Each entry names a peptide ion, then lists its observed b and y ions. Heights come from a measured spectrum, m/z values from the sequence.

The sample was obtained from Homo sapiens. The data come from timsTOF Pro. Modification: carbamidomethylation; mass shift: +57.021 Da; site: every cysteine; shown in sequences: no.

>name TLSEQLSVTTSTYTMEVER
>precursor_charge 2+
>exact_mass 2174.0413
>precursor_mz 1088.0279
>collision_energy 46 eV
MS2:
431.2137 57 = b4 / 532.2725 71 = y4 / 559.2722 61 = b5 / 663.3130 79 = y5 / 672.3563 69 = b6 / 759.3883 42 = b7 /
764.3607 72 = y6 / 858.4567 100 = b8 / 927.4241 58 = y7 / 959.5044 91 = b9 / 1028.4717 77 = y8 / 1115.5038 36 = y9 /
1216.5514 36 = y10 / 1317.5991 75 = y11 / 1416.6675 51 = y12 / 1503.6996 34 = y13

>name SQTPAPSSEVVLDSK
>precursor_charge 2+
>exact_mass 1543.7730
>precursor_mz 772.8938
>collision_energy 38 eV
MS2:
216.0979 64 = b2 / 317.1456 83 = b3 / 462.2558 8 = y4 / 561.3243 44 = y5 / 660.3926 95 = y6 / 756.3522 63 = b8 /
789.4352 100 = y7 / 876.4673 96 = y8 / 885.3948 61 = b9 / 1060.5521 80 = y10 / 1083.5317 53 = b11 / 1131.5892 47 = y11 /
1228.6420 44 = y12 / 1329.6897 25 = y13

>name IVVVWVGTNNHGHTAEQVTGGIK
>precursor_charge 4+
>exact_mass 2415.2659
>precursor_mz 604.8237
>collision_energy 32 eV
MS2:
374.2398 26 = y4 / 475.2875 35 = y5 / 667.8442 41 = y13 2+ / 702.4145 19 = y7 / 781.8871 62 = y15 2+ / 831.4570 12 = y8 /
832.4109 100 = y16 2+ / 860.9217 27 = y17 2+ / 902.4942 11 = y9 / 910.4559 40 = y18 2+ / 1003.4955 54 = y19 2+ / 1003.5419 63 = y10 /
1050.5347 43 = b20 2+ / 1053.0298 51 = y20 2+ / 1140.6007 24 = y11 / 1197.6222 21 = y12

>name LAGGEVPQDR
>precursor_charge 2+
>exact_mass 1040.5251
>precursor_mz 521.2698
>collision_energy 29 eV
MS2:
299.1714 36 = b4 / 428.2140 19 = b5 / 515.2573 100 = y4 / 527.2824 19 = b6 / 614.3256 28 = y5 / 743.3682 40 = y6 /
800.3897 33 = y7 / 857.4112 43 = y8 / 928.4483 49 = y9

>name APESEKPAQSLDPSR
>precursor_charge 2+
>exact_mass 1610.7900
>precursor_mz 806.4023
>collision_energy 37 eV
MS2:
359.2037 64 = y3 / 385.1718 35 = b4 / 474.2307 71 = y4 / 514.2144 31 = b5 / 642.3093 100 = b6 / 802.4053 63 = y7 /
810.3992 55 = b8 / 873.4424 75 = y8 / 970.4952 43 = y9 / 1138.5739 47 = b11 / 1227.6328 27 = y11 / 1253.6008 38 = b12

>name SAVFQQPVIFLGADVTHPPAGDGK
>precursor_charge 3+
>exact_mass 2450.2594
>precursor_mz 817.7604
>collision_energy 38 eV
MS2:
204.1343 82 = y2 / 405.2133 48 = b4 / 533.2719 51 = b5 / 544.2726 32 = y6 / 611.2966 58 = y13 2+ / 641.3253 83 = y7 /
661.3304 28 = b6 / 847.4490 55 = y17 2+ / 857.4516 30 = b8 / 895.9754 100 = y18 2+ / 954.5043 24 = b18 2+ / 960.0047 43 = y19 2+ /
978.5003 22 = y10 / 1024.0341 35 = y20 2+ / 1097.5682 40 = y21 2+ / 1147.1024 48 = y22 2+ / 1221.5858 53 = y13 / 1334.6699 33 = y14 /
1481.7383 37 = y15

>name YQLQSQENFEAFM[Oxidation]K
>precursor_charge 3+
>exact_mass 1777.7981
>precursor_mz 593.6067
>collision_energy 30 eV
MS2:
292.1292 57 = b2 / 294.1482 52 = y2 / 405.2133 89 = b3 / 441.2166 49 = y3 / 512.2537 100 = y4 / 533.2719 66 = b4 /
623.7740 68 = y10 2+ / 641.2963 87 = y5 / 748.3624 51 = b6 / 788.3647 16 = y6 / 902.4077 46 = y7 / 991.4479 69 = b8 /
1374.5995 43 = y11

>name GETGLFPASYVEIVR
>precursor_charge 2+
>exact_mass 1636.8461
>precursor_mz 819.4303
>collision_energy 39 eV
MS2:
387.2714 55 = y3 / 458.2245 80 = b5 / 605.2930 39 = b6 / 615.3824 31 = y5 / 778.4457 38 = y6 / 865.4778 22 = y7 /
1033.5676 100 = y9 / 1180.6361 49 = y10

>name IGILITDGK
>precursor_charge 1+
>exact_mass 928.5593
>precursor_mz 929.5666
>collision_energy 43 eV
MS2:
397.2809 69 = b4 / 510.3650 59 = b5 / 533.2930 73 = y5 / 646.3770 77 = y6 / 726.4396 94 = b7 / 759.4611 100 = y7 /
783.4611 59 = b8